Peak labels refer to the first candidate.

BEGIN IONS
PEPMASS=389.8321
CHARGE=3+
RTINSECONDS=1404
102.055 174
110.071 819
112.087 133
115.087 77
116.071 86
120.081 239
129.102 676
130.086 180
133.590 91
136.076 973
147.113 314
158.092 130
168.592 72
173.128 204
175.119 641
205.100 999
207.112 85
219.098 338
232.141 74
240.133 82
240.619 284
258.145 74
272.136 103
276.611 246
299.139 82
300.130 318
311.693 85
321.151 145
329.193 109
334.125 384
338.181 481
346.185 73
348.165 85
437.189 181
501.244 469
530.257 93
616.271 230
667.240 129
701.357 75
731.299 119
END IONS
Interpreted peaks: 175.119 -> y(1), 338.181 -> y(2), 501.244 -> y(3), 616.271 -> y(4), 731.299 -> y(5), 300.130 -> b(2), 437.189 -> b(3), 219.098 -> b(3)^2, 276.611 -> b(4)^2, 667.240 -> b(5), 334.125 -> b(5)^2, 158.092 -> y(1)-NH3, 272.136 -> a(2), 110.071 -> imm H, 112.087 -> imm R-NH3, 136.076 -> imm Y
Ranked matches:
1. (fo)-DRHDDYYR (90%)
Monoisotopic mass: 1166.4741 Da
Intensity explained: 56%
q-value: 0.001
Organism: Homo sapiens
Measured neutral mass: 1166.474 Da
Residues whose order the peaks leave open: D1-R2

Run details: The sample under study is from Homo sapiens. The sample: strain: VCaP; material: prostate cancer cell line. The sample was digested using trypsin. Setup: Q Exactive Plus, HCD.